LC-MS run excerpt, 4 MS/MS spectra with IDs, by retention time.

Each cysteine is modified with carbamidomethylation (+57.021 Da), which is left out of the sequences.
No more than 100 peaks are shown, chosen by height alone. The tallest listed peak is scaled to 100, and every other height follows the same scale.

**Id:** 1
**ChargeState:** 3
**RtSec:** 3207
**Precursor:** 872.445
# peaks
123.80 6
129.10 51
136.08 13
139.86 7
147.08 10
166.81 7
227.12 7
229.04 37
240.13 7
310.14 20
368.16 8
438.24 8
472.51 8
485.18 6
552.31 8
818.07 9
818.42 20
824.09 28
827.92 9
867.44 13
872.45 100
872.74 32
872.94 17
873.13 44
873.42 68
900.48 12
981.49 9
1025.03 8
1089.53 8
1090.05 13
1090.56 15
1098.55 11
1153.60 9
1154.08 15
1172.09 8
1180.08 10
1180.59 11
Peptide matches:
  KQQQQLLNLRQEQYYSEKYQ (90%)
Organism: Homo sapiens
Fragment assignments: 872.45 = prec^3; 310.14 = y2; 136.08 = imm. Y; 1180.59 = y18^2+i; 147.08 = y1; 1180.08 = y18^2; 1153.60 = b18^2; 981.49 = b15^2; 438.24 = y3; 1089.53 = b17^2; 1025.03 = b16^2; 240.13 = b2-17

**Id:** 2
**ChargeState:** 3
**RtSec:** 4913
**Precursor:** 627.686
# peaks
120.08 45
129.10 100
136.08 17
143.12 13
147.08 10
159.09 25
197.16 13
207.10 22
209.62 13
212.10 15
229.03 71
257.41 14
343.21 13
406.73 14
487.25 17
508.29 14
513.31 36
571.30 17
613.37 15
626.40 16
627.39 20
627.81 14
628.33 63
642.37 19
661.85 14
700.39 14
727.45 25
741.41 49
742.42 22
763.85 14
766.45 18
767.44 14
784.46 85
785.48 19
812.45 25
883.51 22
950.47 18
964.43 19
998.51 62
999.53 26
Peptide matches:
  KEVDVGLAADVGTLQRLP (90%)
Organism: Homo sapiens
Fragment assignments: 784.46 = y7; 998.51 = b10; 741.41 = b7; 513.31 = y4; 812.45 = b8; 727.45 = y6; 742.42 = b7+i; 766.45 = y7-18; 571.30 = b5; 406.73 = b8^2; 767.44 = y7-17

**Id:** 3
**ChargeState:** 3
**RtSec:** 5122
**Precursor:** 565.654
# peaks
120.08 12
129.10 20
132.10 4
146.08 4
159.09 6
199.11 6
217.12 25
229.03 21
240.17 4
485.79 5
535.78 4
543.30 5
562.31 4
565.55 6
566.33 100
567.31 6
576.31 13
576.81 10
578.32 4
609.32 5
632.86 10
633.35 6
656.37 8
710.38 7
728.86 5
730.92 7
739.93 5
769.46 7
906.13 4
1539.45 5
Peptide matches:
  KWEVLIGSTHILTPT (90%)
Organism: Homo sapiens
Fragment assignments: 217.12 = y2; 576.31 = b10^2; 632.86 = b11^2; 576.81 = b10^2+i; 656.37 = b5; 769.46 = b6; 730.92 = b13-18^2; 567.31 = b10-18^2; 159.09 = imm. W; 199.11 = y2-18; 739.93 = b13^2; 543.30 = b4

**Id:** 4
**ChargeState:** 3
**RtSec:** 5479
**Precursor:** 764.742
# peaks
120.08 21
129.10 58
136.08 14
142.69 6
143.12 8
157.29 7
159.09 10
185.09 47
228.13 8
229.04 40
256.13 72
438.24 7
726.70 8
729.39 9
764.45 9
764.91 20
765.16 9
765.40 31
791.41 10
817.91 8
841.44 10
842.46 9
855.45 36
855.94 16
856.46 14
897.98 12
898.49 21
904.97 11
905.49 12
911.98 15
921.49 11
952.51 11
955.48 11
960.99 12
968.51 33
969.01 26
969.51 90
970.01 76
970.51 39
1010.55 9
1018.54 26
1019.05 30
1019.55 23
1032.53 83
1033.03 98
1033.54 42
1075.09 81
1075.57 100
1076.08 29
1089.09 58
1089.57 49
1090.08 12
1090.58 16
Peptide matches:
  [Acetyl]-AAAVPQRAWTVEQLRSEQLP (90%)
Organism: Homo sapiens
Fragment assignments: 1033.03 = b18^2+i; 969.51 = y16^2; 1032.53 = b18^2; 970.01 = y16^2+i; 256.13 = b3; 1089.09 = b19^2; 185.09 = b2; 1033.54 = b18^2+2i; 970.51 = y16^2+2i; 968.51 = b17^2; 969.01 = b17^2+i; 911.98 = y15-18^2; 960.99 = y16-17^2; 952.51 = y8-18; 159.09 = imm. W; 729.39 = y6; 1010.55 = y17-17^2; 228.13 = a3

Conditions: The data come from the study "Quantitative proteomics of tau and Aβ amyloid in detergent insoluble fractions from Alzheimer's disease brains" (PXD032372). Organism of origin: Homo sapiens. Experimental condition: material: frontal cortex; clinical group: Alzheimer's disease. The sample was digested using Lys-N. The fragmentation method was HCD, and the measurements were made on Orbitrap Eclipse.